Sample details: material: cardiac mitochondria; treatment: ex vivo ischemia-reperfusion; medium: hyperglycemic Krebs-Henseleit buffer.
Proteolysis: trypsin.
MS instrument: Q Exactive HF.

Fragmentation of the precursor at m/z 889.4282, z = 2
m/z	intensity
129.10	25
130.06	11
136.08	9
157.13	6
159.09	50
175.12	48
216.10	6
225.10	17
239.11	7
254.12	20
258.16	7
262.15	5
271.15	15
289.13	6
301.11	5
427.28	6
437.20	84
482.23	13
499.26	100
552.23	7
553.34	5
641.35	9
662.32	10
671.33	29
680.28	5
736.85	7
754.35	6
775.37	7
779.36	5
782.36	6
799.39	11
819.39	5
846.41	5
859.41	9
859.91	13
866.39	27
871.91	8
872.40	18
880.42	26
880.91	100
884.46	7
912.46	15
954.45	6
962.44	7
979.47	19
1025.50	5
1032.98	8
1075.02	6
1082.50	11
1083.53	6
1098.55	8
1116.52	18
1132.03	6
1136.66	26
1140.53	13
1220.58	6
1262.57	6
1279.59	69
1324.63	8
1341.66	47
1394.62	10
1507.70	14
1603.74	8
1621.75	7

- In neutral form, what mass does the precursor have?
  1776.842 Da, i.e. (m/z − 1.00728) × 2.

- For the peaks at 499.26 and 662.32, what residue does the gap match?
  The match is tyrosine (Y): gap 163.06, residue mass 163.06.

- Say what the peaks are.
  175.12 -> y1, 437.20 -> y3, 552.23 -> y4, 680.28 -> y5, 779.36 -> y6, 866.39 -> y7, 979.47 -> y8, 1116.52 -> y9, 1279.59 -> y10, 1394.62 -> y11, 1507.70 -> y12, 754.35 -> y12++, 271.15 -> b2, 499.26 -> b4, 662.32 -> b5, 799.39 -> b6, 912.46 -> b7, 1341.66 -> b11, 671.33 -> b11++, 736.85 -> b12++, 1603.74 -> b13, 289.13 -> y2-NH3, 962.44 -> y8-NH3, 1262.57 -> y10-NH3, 254.12 -> b2-NH3, 482.23 -> b4-NH3, 782.36 -> b6-NH3, 1324.63 -> b11-NH3, 880.42 -> parent-H2O++, 880.91 -> parent-NH3++, 136.08 -> Imm-Y

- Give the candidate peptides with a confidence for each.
  NRLDYHISVQDMMR
Conf.: 0.99

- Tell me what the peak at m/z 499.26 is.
  m/z 499.26: b4, the first 4 residues (NRLD), charge 1+.

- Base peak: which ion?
  The ion at m/z 880.91 is parent-NH3++, corresponding to the whole peptide after loss of ammonia.